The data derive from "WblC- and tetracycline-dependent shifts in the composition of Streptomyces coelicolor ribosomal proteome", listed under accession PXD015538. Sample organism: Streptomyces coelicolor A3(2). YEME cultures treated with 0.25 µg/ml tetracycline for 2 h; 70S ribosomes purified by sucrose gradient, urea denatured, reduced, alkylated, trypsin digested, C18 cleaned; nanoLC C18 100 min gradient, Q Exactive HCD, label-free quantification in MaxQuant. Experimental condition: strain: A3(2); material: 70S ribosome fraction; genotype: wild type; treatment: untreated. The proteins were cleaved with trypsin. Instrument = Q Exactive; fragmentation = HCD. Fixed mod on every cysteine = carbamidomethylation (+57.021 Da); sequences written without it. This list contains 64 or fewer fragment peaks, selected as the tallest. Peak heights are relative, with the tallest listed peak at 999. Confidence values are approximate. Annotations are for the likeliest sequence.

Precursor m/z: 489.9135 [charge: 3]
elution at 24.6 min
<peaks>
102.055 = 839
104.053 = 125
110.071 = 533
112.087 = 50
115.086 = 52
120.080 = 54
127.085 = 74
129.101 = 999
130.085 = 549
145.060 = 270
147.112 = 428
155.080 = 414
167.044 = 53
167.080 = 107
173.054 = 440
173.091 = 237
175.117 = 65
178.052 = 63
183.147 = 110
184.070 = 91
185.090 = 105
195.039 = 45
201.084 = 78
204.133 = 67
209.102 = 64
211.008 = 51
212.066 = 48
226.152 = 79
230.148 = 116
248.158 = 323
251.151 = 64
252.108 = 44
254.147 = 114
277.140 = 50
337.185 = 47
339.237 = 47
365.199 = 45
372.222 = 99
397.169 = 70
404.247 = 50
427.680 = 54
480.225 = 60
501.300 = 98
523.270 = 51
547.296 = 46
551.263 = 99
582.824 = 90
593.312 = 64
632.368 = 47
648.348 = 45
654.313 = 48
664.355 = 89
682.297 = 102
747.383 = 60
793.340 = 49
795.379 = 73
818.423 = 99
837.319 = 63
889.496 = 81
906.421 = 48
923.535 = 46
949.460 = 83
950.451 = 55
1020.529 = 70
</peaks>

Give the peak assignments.
m/z 147.112: y1
m/z 248.158: y2
m/z 404.247: y4
m/z 501.300: y5
m/z 251.151: y5++
m/z 582.824: y11++
m/z 648.348: y12++
m/z 173.054: b1
m/z 427.680: b7++
m/z 129.101: y1-H2O
m/z 130.085: y1-NH3
m/z 230.148: y2-H2O
m/z 837.319: b7-NH3
m/z 145.060: a1
m/z 254.147: internal-PGV
m/z 365.199: internal-AHR
m/z 480.225: internal-HRGE
m/z 102.055: E immonium
m/z 104.053: M immonium
m/z 110.071: H immonium
m/z 112.087: R-NH3 immonium

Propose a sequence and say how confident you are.
(+43.01)-EMAHRGELPGVTK (strong, 90%)

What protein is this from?
Small ribosomal subunit protein uS14B (rpsZ, P66417), residues 46 to 58.

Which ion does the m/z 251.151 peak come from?
The signal at m/z 251.151 is annotated y5++: the last 5 residues (PGVTK), charge 2+.